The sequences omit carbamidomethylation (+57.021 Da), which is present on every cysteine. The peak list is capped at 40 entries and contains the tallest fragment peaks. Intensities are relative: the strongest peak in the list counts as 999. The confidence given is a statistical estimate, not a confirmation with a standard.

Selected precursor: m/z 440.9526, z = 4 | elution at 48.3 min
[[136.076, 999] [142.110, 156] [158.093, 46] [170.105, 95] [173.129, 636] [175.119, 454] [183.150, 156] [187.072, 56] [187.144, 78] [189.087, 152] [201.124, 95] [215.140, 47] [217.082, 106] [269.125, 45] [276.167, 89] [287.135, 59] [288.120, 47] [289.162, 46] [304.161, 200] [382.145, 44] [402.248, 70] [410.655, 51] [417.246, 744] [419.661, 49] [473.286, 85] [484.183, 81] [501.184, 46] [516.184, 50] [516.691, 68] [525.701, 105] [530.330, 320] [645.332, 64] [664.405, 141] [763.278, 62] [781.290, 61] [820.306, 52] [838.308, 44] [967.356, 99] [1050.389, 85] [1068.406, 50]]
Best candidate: EHHDFDGETYILER
Assignment confidence: near certain, 99%
Mods: none | Formula: C77H109N21O27 | Calculated mass: 1759.7802 Da | Error: +0.6 ppm | Share of listed intensity explained: 63% | Bonds covered: 8 of 13 | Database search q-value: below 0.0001 | Source protein: 3-oxoacid CoA-transferase, A subunit (Pden_4683, A1BB50)
Marked peaks:
175.119	y1
304.161	y2
417.246	y3
530.330	y4
781.290	b6
838.308	b7
419.661	b7++
967.356	b8
484.183	b8++
1068.406	b9
158.093	y1-NH3
287.135	y2-NH3
501.184	b4-H2O
763.278	b6-H2O
382.145	b6-H2O++
820.306	b7-H2O
410.655	b7-H2O++
1050.389	b9-H2O
525.701	b9-H2O++
187.072	int(GE)
288.120	int(GET)
136.076	imm Y

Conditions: The sample was sourced from Paracoccus denitrificans PD1222. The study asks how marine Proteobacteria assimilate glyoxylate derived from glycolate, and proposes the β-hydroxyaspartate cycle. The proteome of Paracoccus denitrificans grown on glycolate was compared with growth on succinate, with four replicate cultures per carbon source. Sample conditions: strain: PD1222; material: cells; time: mid-exponential phase; extract: SDS lysate, tryptic peptides (SP3). Proteins were digested with trypsin. Data acquired on Q Exactive.